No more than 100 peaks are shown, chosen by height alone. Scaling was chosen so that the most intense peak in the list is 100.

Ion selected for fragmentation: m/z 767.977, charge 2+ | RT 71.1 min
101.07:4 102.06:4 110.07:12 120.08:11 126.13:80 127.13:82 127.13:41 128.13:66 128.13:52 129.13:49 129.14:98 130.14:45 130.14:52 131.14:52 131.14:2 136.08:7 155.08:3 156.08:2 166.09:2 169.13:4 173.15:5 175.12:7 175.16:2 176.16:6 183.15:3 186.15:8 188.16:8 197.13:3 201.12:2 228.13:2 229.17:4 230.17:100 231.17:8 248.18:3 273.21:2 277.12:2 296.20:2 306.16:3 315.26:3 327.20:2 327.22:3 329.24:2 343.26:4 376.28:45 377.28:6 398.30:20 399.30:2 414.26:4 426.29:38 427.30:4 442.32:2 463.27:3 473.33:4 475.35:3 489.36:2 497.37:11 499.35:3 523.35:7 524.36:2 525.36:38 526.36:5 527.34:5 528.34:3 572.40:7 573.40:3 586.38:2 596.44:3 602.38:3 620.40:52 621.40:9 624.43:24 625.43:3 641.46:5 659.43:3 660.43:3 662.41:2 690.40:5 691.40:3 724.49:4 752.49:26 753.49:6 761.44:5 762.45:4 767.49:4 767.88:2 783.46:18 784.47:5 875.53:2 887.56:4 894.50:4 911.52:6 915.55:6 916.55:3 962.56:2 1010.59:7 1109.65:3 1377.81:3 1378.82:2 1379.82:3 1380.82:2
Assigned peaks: 230.17 [intact tag], 129.14 [reporter], 127.13 [reporter], 126.13 [reporter], 128.13 [reporter], 130.14 [reporter], 620.40 [y3], 131.14 [reporter], 128.13 [reporter], 129.13 [reporter], 376.28 [y1], 130.14 [reporter], 127.13 [reporter], 525.36 [b3], 426.29 [b2], 752.49 [b5], 624.43 [b4], 398.30 [a2], 783.46 [y4], 497.37 [a3], 120.08 [F immonium], 621.40 [y3 isotope], 231.17 [intact tag isotope], 523.35 [y2], 136.08 [Y immonium], 1010.59 [y6], 915.55 [b6], 377.28 [y1 isotope], 911.52 [y5], 753.49 [b5 isotope], 526.36 [b3 isotope], 784.47 [y4 isotope], 724.49 [a5], 894.50 [y5-NH3], 887.56 [a6], 101.07 [Q immonium], 427.30 [b2 isotope], 596.44 [a4], 327.22 [b1], 1109.65 [y7], 625.43 [b4 isotope], 916.55 [b6 isotope], 399.30 [a2 isotope], 228.13 [int. VQ], 131.14 [reporter], 327.20 [int. VVQ]
Best hit: (+229.16)-PVVVQYPFK(+229.16), 0.99
Modifications: a TMT 6/10/11-plex tag on the N-terminus and a TMT 6/10/11-plex tag on K9; Molecular formula: C70[13C]8H121N13[15N]2O16; Calculated mass: 1533.9325 Da; Cleavages seen: 8 of 8; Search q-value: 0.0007; Source protein: Titin (Ttn, A2ASS6); Protein's organism: Mus musculus

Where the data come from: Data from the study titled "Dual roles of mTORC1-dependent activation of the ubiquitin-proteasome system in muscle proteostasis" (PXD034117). Organism of origin: Mus musculus. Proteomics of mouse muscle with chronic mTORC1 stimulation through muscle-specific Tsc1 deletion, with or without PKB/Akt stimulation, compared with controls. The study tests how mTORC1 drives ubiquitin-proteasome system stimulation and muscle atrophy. Sample conditions: material: skeletal muscle. The protease used was trypsin. The mass spectrometer used for acquisition was Q Exactive HF.